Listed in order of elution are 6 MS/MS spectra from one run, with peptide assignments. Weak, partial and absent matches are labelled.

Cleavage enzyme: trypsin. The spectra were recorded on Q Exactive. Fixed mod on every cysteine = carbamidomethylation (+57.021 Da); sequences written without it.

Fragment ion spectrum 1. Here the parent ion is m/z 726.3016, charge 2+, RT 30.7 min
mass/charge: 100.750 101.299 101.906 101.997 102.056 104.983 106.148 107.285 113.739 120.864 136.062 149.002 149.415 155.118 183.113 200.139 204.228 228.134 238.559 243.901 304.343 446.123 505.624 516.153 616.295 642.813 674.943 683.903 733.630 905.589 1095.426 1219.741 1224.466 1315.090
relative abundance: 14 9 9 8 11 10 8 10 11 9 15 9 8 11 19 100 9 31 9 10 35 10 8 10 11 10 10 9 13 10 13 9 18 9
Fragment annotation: [(1095.426, "y9"), (1224.466, "y10"), (228.134, "b2"), (200.139, "a2"), (102.056, "E immonium")]
Ranked matches:
1) NLEDACENTEEK - about even, 60%
Measured neutral mass: 1450.589 Da

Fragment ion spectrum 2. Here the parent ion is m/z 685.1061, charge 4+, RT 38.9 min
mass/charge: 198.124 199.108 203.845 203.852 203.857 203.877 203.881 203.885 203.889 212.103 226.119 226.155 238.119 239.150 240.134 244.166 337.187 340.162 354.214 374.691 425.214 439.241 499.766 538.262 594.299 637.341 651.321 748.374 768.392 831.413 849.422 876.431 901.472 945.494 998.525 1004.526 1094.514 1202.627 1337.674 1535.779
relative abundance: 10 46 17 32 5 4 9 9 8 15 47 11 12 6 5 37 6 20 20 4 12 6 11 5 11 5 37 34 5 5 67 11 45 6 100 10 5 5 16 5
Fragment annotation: -
Ranked matches: unassigned
Measured neutral mass: 2736.395 Da

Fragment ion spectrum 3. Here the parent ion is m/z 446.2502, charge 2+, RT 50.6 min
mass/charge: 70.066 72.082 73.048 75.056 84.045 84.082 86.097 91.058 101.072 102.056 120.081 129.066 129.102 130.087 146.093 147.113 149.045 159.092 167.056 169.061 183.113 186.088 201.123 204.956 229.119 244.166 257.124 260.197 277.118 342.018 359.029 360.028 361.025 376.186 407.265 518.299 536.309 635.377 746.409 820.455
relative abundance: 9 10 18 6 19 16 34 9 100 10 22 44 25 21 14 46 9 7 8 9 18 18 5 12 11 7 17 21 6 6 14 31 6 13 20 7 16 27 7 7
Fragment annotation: [(147.113, "y1"), (260.197, "y2"), (407.265, "y3"), (536.309, "y4"), (635.377, "y5"), (820.455, "y7"), (129.066, "b2"), (257.124, "b3"), (129.102, "y1-H2O"), (130.087, "y1-NH3"), (518.299, "y4-H2O"), (746.409, "y6-NH3"), (101.072, "a2"), (186.088, "int(GQ)"), (201.123, "int(VE-CO)"), (229.119, "int(VE)"), (277.118, "int(EF)"), (376.186, "int(VEF)"), (72.082, "V immonium"), (84.045, "E-H2O immonium"), (84.082, "K-NH3 immonium"), (86.097, "L/I immonium"), (102.056, "E immonium"), (120.081, "F immonium")]
Ranked matches:
1) AGQVEFLK - almost certain, 99%
Mass error: -0.4 ppm
Measured neutral mass: 890.486 Da

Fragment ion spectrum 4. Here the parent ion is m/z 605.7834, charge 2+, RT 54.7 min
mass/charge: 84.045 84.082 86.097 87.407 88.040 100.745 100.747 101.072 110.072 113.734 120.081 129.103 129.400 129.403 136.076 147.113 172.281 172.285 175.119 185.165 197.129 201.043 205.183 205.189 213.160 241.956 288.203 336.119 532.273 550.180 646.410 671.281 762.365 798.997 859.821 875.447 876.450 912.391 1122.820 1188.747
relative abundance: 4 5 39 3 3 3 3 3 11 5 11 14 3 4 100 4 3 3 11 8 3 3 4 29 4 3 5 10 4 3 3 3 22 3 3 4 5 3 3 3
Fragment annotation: [(175.119, "y1"), (288.203, "y2"), (532.273, "y4"), (762.365, "y6"), (875.447, "y7"), (336.119, "b3"), (88.040, "a1"), (84.045, "E-H2O immonium"), (86.097, "L/I immonium"), (136.076, "Y immonium"), (876.450, "y7 iso1")]
Ranked matches:
1) DGYLTEDEIR - more likely than not, 75%
Measured neutral mass: 1209.552 Da

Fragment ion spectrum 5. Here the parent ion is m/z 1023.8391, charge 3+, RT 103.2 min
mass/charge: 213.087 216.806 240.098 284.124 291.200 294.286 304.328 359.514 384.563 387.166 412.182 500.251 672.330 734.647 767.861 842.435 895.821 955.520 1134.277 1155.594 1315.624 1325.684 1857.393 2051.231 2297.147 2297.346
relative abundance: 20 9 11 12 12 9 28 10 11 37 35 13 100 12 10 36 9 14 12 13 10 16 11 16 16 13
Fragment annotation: [(672.330, "y6"), (842.435, "y8"), (955.520, "y9"), (1325.684, "y12"), (240.098, "b2-H2O"), (387.166, "b3-H2O"), (500.251, "b4-H2O"), (213.087, "int(PD)"), (284.124, "int(PDA)"), (412.182, "int(PDAQ)")]
Ranked matches:
1) EQFLQWTEALPDAQSPSWLGLPNNAEK - about even, 60%
Measured neutral mass: 3068.495 Da

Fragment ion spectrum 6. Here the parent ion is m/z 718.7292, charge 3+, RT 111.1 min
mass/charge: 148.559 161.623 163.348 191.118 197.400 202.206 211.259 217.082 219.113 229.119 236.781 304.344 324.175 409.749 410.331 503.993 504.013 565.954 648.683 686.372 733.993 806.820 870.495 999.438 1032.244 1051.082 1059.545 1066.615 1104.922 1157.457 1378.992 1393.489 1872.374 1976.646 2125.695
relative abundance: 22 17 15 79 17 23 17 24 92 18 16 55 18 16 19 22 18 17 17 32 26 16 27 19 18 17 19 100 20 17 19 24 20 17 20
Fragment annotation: [(686.372, "y5"), (870.495, "y7"), (1066.615, "y9"), (219.113, "b2"), (191.118, "a2")]
Ranked matches:
1) FALEGLSEGLAPVLAHFNIR - about even, 60%
Measured neutral mass: 2153.166 Da